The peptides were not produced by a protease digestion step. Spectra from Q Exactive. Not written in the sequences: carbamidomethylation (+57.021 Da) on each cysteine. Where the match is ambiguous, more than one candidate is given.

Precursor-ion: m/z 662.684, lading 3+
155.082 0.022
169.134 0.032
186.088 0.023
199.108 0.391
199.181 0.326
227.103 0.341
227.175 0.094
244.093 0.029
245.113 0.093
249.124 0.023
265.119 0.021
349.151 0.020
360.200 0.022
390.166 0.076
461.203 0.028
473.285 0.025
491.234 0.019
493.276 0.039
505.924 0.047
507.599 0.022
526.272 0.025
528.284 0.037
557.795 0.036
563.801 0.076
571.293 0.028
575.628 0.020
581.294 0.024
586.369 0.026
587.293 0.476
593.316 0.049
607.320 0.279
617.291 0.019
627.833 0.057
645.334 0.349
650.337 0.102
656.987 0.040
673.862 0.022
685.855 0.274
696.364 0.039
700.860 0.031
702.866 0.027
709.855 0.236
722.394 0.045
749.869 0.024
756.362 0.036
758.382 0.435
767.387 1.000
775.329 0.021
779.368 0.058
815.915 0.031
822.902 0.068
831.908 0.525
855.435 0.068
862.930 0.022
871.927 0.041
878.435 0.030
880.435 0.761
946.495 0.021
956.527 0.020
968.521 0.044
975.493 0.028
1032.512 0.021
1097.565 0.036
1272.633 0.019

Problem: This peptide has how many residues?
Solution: 17 residues long.

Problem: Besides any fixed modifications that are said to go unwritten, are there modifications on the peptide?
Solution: The answer is no.

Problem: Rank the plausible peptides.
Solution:
- LLPEYANAEIVRTRDPE, 99%

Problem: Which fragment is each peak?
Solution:
* 245.113 = y2
* 617.291 = y5
* 493.276 = y8²⁺
* 557.795 = y9²⁺
* 593.316 = y10²⁺
* 650.337 = y11²⁺
* 685.855 = y12²⁺
* 767.387 = y13²⁺
* 831.908 = y14²⁺
* 880.435 = y15²⁺
* 587.293 = y15³⁺
* 227.175 = b2
* 227.103 = y2-H2O
* 756.362 = y6-NH3
* 968.521 = y8-NH3
* 758.382 = y13-H2O²⁺
* 822.902 = y14-H2O²⁺
* 871.927 = y15-NH3²⁺
* 199.181 = a2
* 186.088 = AN internal
* 349.151 = YAN internal
* 390.166 = PEY internal
* 461.203 = PEYA internal